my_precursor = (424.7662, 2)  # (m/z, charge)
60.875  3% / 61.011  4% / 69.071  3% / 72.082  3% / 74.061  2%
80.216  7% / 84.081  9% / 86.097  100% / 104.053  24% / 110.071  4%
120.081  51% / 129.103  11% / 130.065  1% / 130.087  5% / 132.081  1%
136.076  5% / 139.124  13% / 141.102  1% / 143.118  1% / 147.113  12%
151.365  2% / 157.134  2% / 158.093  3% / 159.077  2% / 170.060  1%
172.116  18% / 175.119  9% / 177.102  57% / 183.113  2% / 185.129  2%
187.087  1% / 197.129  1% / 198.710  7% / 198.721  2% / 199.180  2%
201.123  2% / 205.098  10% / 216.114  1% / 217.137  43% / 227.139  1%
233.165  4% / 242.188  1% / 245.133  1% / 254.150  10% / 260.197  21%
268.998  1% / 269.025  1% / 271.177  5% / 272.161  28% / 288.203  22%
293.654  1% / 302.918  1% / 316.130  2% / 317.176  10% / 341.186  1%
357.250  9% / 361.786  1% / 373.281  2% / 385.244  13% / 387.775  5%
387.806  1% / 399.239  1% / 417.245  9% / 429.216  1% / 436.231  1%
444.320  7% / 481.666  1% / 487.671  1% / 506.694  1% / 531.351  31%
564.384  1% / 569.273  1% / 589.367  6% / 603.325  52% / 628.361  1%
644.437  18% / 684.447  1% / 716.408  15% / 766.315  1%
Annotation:
mz,ion
86.097,imm(L/I)
177.102,a2
120.081,imm(F)
531.351,y5
272.161,int ISA
260.197,y2
644.437,y6
385.244,int ISAI
147.113,y1
129.103,y1-18
254.150,int ISA-18
205.098,b2
84.081,imm(K-17)
444.320,y4
130.087,y1-17
157.134,int AI-28
183.113,int IS-18
185.129,int AI
373.281,y3
159.077,int SA
201.123,int IS
187.087,b2-18
242.188,y2-18
Rank 1: GFISAIIK
ID confidence: 99%
Other possibilities: none
Calculated mass: 847.5167 Da; Mass error: +1.3 ppm; Intensity explained: 55%; Precursor neutral mass: 847.518 Da

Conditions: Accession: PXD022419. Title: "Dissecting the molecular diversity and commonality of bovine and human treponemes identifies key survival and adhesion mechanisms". Sample details: organism: Treponema phagedenis; material: cell pellet. Digested with trypsin. What were the spectra measured on? Q Exactive.